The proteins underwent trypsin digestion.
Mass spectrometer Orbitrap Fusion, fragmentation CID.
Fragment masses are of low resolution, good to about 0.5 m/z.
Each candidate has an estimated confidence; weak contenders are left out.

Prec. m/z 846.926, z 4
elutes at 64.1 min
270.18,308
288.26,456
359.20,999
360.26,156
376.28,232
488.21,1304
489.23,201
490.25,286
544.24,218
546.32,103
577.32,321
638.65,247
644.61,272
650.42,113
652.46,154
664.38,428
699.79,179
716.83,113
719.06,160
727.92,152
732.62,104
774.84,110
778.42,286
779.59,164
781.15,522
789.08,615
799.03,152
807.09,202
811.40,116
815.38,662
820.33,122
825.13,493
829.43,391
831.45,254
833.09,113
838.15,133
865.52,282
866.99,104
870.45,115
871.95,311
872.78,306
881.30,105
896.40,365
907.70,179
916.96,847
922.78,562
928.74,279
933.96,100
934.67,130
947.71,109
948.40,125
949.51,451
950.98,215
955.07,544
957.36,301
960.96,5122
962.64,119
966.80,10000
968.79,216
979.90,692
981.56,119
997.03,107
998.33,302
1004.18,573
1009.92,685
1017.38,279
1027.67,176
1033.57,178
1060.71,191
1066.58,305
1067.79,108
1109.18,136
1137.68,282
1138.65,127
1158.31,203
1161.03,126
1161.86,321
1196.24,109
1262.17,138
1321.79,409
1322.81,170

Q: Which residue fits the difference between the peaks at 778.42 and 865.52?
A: The separation is 87.10, consistent with serine (S) at residue mass 87.03.

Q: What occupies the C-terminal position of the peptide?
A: K, that is, lysine.

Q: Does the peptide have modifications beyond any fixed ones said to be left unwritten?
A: Yes. What should be reported: acetylation on the N-terminus, acetylation on K18 and a TMT 6/10/11-plex tag on K33.

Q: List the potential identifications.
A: [Acetyl]-SSAAEPPPPPPPESAPSK[Acetyl]PAASIASGGSNSSNK[TMT6plex] (confident, 99%)

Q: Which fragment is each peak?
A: 270.18 (b3-H2O) | 288.26 (b3) | 359.20 (b4) | 360.26 (b4 iso1) | 376.28 (y1) | 488.21 (b5) | 489.23 (b5 iso1) | 577.32 (y3) | 778.42 (y5) | 779.59 (y5 iso1) | 789.08 (y15^2) | 865.52 (y6) | 960.96 (y28-H2O^3 or y28-NH3^3) | 1066.58 (y9) | 1137.68 (y10) | 1138.65 (y10 iso1) | 1158.31 (y22^2)

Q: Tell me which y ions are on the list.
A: y1, y3, y5, y6, y9, y10, y15 and y22.

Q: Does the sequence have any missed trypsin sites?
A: There are none.

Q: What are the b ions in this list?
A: b3, b4 and b5.